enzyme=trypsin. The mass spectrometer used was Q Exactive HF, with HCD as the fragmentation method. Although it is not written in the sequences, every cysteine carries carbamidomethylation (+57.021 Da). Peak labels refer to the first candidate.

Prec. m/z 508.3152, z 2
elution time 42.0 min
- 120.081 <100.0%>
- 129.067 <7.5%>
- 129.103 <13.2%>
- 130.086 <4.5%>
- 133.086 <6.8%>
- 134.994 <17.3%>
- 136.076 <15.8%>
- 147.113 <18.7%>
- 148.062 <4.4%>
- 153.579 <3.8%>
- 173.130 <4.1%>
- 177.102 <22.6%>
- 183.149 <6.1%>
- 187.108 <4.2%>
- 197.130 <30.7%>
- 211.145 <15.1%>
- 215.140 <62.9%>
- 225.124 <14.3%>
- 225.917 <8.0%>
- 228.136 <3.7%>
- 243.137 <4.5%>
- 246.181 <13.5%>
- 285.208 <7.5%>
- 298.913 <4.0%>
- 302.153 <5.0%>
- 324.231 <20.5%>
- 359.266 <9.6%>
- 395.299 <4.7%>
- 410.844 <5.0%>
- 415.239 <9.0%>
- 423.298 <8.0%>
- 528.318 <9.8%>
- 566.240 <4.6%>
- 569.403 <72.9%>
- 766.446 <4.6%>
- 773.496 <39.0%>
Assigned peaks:
m/z 147.113: y1 +K
m/z 246.181: y2 +V
m/z 359.266: y3 +I
m/z 569.403: y5 +PL
m/z 285.208: y5(2+)
m/z 773.496: y7 +GF
m/z 243.137: b2 +EI
m/z 129.103: y1-18
m/z 130.086: y1-17
m/z 225.124: b2-18
m/z 215.140: a2
m/z 183.149: internal-PL-28
m/z 211.145: internal-PL
m/z 302.153: internal-GFP
m/z 324.231: internal-PLI
m/z 423.298: internal-PLIV
m/z 120.081: imm. F
Shortlist: {"EIGFPLIVK": 0.98}
Elemental formula: C50H82N10O12
Calculated mass: 1014.6114 Da
Error: +4.4 ppm
Explained intensity: 71%
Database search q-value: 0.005
Order taken from the database: E1-I2, G3-F4, P5-L6